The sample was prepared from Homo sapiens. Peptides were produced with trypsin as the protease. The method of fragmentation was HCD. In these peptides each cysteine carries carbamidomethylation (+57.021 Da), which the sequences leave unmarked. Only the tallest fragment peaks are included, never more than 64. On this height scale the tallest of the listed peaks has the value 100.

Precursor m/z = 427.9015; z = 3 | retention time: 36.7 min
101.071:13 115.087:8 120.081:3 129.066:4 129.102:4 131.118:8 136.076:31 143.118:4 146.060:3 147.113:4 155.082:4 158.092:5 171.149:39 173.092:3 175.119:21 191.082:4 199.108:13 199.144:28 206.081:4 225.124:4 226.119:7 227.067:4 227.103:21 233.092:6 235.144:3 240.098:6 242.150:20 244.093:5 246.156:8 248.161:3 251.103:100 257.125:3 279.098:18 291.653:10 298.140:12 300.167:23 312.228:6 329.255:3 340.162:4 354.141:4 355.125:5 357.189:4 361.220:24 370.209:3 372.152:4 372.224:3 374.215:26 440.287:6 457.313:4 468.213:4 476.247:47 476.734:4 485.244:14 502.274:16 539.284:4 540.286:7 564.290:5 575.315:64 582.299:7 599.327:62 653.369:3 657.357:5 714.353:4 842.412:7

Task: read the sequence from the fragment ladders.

A precursor at m/z 427.9015 with charge 3+ means a neutral mass of 1280.683 Da.

The y-ion series, read from the C-terminus, with a start of 19.018 (water plus a proton):
y1 175.119: +156.101 = R
y2 246.156: +71.037 = A
y3 374.215: +128.059 = Q
y4 502.274: +128.059 = Q
y5 599.327: +97.053 = P
y6 714.353: +115.026 = D
y7 842.412: +128.059 = Q
Taking the last y ion from MH+ leaves 439.28 = a stretch that the mass alone does not identify

b series (read from the N-terminus; start 1.007, a proton):
b2 199.144: +198.137 = a mass that would fit V + V
b3 312.228: +113.084 = L/I
b4 440.287: +128.059 = Q

Reading, N- to C-terminus: {198.137}LQQDPQQAR (unresolved stretches are given as masses). Any L could be I.

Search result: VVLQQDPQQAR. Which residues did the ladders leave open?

VV weighs 198.137, for the gap of 198.137.
Total: 1280.684 Da calculated, 1280.683 Da from the precursor.

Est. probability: 0.99
Annotated peaks: 599.33 -> y5; 171.15 -> a2; 199.14 -> b2; 374.22 -> y3; 300.17 -> y5^2+; 175.12 -> y1; 502.27 -> y4; 485.24 -> y4-NH3; 101.07 -> imm(Q); 291.65 -> y5-NH3^2+; 246.16 -> y2; 842.41 -> y7; 582.30 -> y5-NH3; 440.29 -> b4; 312.23 -> b3; 158.09 -> y1-NH3; 714.35 -> y6; 476.73 -> y8-H2O^2+; 357.19 -> y3-NH3; 372.15 -> internal-QQD; 370.21 -> internal-LQQ